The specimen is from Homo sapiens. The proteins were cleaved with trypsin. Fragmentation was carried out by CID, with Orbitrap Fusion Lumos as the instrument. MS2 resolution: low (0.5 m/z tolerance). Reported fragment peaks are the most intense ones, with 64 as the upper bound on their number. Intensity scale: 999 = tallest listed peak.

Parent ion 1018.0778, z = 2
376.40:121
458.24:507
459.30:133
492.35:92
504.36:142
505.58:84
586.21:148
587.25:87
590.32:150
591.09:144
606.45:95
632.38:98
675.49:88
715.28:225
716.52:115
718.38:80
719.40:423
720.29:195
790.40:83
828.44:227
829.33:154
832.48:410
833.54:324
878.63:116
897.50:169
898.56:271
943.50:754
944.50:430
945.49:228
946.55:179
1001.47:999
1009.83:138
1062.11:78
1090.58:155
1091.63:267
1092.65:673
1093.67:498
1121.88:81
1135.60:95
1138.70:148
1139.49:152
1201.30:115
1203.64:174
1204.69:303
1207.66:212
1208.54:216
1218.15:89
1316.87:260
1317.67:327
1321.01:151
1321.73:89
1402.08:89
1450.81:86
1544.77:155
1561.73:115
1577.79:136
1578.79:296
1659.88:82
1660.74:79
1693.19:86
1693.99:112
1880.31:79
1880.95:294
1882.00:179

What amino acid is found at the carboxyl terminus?
K, that is, lysine.

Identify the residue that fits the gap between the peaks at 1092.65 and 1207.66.
A gap of 115.01 fits aspartate (D), residue mass 115.03.

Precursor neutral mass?
(m/z − 1.00728) × 2 = 2034.141 Da.

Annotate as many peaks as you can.
376.40 (y_1+); 504.36 (y_2+); 632.38 (y_3+); 719.40 (y_4+); 832.48 (y_5+); 1092.65 (y_7+); 1207.66 (y_8+); 1577.79 (y_11+); 458.24 (b_2+); 586.21 (b_3+); 715.28 (b_4+); 828.44 (b_5+); 943.50 (b_6+); 1090.58 (b_7+); 1203.64 (b_8+); 1659.88 (b_12+); 459.30 (b_2+ M+1); 720.29 (y_4+ M+1); 829.33 (b_5+ M+1); 944.50 (b_6+ M+1); 1093.67 (y_7+ M+1); 1660.74 (b_12+ M+1)

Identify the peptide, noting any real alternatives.
[+229.1629]-LDQELDFILSQQK[+229.1629], probability 99%

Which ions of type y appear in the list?
y1, y2, y3, y4, y5, y7, y8 and y11.

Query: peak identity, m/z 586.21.
m/z 586.21: b_3+, the first 3 residues (LDQ), charge 1+.

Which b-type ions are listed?
b2, b3, b4, b5, b6, b7, b8 and b12.